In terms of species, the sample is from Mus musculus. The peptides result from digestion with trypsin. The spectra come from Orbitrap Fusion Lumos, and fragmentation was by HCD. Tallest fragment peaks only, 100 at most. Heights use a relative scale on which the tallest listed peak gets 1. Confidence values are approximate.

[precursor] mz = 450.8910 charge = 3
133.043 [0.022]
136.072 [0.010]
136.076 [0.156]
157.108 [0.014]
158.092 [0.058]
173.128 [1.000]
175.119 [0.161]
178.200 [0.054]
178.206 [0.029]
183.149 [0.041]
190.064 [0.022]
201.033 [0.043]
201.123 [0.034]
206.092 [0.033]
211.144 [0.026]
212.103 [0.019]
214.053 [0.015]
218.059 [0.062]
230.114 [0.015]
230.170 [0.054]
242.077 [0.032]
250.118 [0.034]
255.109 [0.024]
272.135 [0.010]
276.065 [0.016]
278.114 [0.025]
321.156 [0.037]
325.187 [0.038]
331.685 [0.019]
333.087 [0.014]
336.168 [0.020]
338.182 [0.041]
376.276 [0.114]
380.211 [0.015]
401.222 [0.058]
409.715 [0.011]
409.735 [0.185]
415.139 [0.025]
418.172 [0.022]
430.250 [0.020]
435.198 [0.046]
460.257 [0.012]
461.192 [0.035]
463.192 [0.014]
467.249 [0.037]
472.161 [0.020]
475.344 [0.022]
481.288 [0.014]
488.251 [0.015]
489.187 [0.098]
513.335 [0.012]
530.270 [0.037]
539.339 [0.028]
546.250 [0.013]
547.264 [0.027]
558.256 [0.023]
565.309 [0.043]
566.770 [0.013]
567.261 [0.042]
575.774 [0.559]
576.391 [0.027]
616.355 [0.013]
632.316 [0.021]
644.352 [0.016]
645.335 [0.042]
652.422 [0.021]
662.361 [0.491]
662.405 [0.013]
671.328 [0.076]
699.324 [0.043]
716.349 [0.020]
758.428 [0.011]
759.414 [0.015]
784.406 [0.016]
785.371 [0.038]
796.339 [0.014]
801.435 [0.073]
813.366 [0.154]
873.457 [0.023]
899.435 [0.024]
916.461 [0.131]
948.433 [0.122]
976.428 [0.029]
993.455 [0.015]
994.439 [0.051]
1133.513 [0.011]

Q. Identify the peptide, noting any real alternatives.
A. SIGC[Carbamidomethyl]DRPINYR
Certainty: 99%

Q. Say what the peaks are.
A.
133.043,imm C(cam)
136.076,imm Y
157.108,y1-18
158.092,y1-17
173.128,a2
175.119,y1
183.149,PI-28 internal
190.064,GC[Carbamidomethyl]-28 internal
201.123,b2
211.144,PI internal
218.059,GC[Carbamidomethyl] internal
250.118,NY-28 internal
272.135,DR internal
276.065,C[Carbamidomethyl]D internal
278.114,NY internal
321.156,y2-17
325.187,PIN internal
331.685,y5^2
333.087,GC[Carbamidomethyl]D internal
338.182,y2
401.222,y6-17^2
409.735,y6^2
418.172,b4
435.198,y3-17
467.249,y7^2
481.288,RPIN internal
488.251,PINY internal
489.187,GC[Carbamidomethyl]DR internal
547.264,y8^2
565.309,y4
566.770,y9-18^2
567.261,y9-17^2
575.774,y9^2
632.316,y10^2
645.335,y5-17
662.361,y5
801.435,y6-17
899.435,b8
916.461,y7-17
1133.513,y9-17

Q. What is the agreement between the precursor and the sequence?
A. m/z calculated: 450.8909. Resulting error: +0.1 ppm.

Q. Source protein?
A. Prostaglandin reductase-3 (Ptgr3, Q8BGC4), residues 215 to 225.

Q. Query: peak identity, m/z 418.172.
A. Ion b4 is the peak at m/z 418.172: the first 4 residues (SIGC), charge 1+.

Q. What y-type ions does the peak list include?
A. y1, y2, y4, y5, y6, y7, y8, y9 and y10.